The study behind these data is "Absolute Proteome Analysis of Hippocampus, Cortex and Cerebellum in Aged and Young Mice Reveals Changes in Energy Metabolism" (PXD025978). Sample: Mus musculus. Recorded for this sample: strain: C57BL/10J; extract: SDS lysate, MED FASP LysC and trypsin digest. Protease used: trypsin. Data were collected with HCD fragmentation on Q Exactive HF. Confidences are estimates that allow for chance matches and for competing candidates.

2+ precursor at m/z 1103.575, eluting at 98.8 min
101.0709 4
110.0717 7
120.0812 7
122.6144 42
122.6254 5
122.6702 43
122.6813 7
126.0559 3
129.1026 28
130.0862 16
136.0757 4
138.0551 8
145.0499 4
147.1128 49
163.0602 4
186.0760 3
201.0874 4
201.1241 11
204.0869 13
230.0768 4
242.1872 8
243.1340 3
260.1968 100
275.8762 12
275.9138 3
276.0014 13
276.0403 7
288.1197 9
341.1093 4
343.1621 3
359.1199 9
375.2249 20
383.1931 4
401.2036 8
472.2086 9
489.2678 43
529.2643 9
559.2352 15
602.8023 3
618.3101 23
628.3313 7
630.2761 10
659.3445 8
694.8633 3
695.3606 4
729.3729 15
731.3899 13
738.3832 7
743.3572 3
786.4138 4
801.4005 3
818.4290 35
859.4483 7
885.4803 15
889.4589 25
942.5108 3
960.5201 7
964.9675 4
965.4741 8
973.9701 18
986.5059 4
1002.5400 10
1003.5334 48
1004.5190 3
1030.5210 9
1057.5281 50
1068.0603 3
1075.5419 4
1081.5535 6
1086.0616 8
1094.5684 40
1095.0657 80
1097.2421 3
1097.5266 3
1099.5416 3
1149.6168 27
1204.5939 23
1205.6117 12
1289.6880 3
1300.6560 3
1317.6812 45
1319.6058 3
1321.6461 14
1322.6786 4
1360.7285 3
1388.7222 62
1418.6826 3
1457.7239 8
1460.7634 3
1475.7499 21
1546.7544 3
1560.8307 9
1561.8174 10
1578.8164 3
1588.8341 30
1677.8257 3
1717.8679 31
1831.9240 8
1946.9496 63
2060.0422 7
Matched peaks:
y1: 147.1128
y2: 260.1968
y3: 375.2249
y4: 489.2678
y5: 618.3101
y6: 731.3899
y7: 818.4290
y8: 889.4589
y9: 1002.5400
y10: 1149.6168
y14: 1578.8164
y18^2+: 1003.5334
y19^2+: 1068.0603
b2: 201.0874
b3: 288.1197
b4: 401.2036
b5: 529.2643
b6: 628.3313
b7: 729.3729
b8: 885.4803
b9: 942.5108
b10: 1057.5281
b11: 1204.5939
b11^2+: 602.8023
b12: 1317.6812
b12^2+: 659.3445
b13: 1388.7222
b13^2+: 694.8633
b14: 1475.7499
b14^2+: 738.3832
b15: 1588.8341
b16: 1717.8679
b16^2+: 859.4483
b17: 1831.9240
b18: 1946.9496
b18^2+: 973.9701
b19: 2060.0422
b19^2+: 1030.5210
y1-H2O: 129.1026
y1-NH3: 130.0862
y2-H2O: 242.1872
y7-NH3: 801.4005
b4-H2O: 383.1931
b12-NH3: 1300.6560
b15-NH3^2+: 786.4138
b18-H2O^2+: 964.9675
a12: 1289.6880
a13: 1360.7285
a15: 1560.8307
precursor-H2O^2+: 1094.5684
precursor-NH3^2+: 1095.0657
int(SL): 201.1241
int(ND): 230.0768
int(LE): 243.1340
int(END-H2O): 341.1093
int(NDI): 343.1621
int(END): 359.1199
Q immonium: 101.0709
F immonium: 120.0812
b13^2+ iso1: 695.3606
b18-H2O^2+ iso1: 965.4741
Candidate: AESLQVTRGDFLASLENDIK
Estimated probability: 99%
Modifications: none
Explained intensity: 78%
Order not shown by the fragments: none